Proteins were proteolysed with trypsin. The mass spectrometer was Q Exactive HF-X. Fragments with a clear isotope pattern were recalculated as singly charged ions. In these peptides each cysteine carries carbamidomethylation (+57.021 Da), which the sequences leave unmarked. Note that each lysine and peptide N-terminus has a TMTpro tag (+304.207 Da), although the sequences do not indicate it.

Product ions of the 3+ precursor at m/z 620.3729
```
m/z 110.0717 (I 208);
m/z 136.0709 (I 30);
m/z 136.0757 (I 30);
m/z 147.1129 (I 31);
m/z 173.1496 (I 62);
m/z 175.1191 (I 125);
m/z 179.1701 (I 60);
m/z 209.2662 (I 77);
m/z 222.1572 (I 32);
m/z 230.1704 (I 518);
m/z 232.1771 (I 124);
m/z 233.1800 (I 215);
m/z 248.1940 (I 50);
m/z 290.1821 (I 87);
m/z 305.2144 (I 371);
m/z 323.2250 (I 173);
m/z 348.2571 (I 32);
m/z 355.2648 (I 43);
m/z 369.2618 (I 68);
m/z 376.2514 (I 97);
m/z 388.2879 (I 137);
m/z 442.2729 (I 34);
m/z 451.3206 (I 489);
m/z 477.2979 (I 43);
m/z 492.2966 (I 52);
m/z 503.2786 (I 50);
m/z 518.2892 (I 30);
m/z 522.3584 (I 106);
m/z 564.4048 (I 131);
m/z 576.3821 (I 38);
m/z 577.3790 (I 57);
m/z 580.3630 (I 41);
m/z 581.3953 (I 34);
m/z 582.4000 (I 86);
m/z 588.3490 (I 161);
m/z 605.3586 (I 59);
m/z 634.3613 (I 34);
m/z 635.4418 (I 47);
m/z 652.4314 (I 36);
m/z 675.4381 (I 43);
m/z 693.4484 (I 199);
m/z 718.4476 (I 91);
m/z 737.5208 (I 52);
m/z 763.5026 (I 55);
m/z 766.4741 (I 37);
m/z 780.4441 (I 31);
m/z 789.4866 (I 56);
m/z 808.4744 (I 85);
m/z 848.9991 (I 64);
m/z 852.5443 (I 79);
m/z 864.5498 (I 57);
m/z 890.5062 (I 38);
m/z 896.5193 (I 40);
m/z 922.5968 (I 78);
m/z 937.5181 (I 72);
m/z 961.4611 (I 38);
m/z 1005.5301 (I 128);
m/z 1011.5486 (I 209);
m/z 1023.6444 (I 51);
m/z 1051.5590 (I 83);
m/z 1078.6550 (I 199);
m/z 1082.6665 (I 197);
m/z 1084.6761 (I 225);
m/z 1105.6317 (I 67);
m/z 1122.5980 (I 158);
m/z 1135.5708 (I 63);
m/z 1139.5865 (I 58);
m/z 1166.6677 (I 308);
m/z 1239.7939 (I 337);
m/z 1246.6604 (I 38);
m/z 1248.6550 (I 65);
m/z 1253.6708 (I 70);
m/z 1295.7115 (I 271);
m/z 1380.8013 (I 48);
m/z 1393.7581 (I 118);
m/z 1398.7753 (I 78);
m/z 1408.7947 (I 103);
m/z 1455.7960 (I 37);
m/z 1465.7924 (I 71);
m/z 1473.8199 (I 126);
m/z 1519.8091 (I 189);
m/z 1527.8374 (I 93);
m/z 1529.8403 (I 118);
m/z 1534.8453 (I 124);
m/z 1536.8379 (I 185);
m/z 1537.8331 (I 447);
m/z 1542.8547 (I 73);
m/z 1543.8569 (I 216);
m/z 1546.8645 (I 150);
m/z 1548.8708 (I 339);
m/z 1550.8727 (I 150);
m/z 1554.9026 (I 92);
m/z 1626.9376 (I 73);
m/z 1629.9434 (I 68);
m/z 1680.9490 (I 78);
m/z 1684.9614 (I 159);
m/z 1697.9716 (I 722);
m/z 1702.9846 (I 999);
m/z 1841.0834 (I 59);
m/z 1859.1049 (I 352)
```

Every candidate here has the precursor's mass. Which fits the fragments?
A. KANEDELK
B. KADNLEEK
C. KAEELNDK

Select A (KANEDELK).

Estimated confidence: very high
Assigned peaks: 451.3206 = y1, 564.4048 = y2, 693.4484 = y3, 808.4744 = y4, 937.5181 = y5, 1051.5590 = y6, 1122.5980 = y7, 737.5208 = b1, 369.2618 = b1++, 922.5968 = b3, 1166.6677 = b5, 1295.7115 = b6, 1408.7947 = b7, 675.4381 = y3-H2O, 1380.8013 = a7, 1859.1049 = prec, 305.2144 = whole tag